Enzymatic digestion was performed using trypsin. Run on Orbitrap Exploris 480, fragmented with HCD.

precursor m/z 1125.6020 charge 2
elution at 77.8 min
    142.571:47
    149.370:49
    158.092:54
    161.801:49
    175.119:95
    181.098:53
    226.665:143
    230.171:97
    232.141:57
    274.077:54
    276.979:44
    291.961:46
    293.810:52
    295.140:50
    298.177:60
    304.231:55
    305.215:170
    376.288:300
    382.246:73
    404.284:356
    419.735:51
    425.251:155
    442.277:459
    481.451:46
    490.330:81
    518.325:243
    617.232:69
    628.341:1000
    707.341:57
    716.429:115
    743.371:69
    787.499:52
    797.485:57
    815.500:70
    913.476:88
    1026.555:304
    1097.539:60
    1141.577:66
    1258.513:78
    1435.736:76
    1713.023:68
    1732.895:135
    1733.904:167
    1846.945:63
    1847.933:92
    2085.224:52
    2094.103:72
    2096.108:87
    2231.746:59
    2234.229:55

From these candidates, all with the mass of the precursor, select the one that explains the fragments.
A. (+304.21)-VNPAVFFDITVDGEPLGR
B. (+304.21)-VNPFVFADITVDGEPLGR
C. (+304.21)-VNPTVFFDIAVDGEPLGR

Selected: C, (+304.21)-VNPTVFFDIAVDGEPLGR. How many b and y ions match? 9 for A, 9 for B and 15 for C.

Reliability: 99%
Annotated peaks: 158.09 = y1-NH3, 175.12 = y1, 232.14 = y2, 298.18 = PTV internal, 305.22 = intact tag, 376.29 = a1, 404.28 = b1, 425.25 = y4-NH3, 442.28 = y4, 490.33 = a2, 518.33 = b2, 628.34 = y6, 707.34 = PTVFFD internal, 716.43 = b4, 743.37 = y7, 787.50 = a5, 797.49 = b5-H2O, 815.50 = b5, 913.48 = y9, 1026.56 = y10, 1141.58 = y11, 1435.74 = y13, 1732.90 = y16, 1733.90 = y16 iso1, 1846.95 = y17, 1847.93 = y17 iso1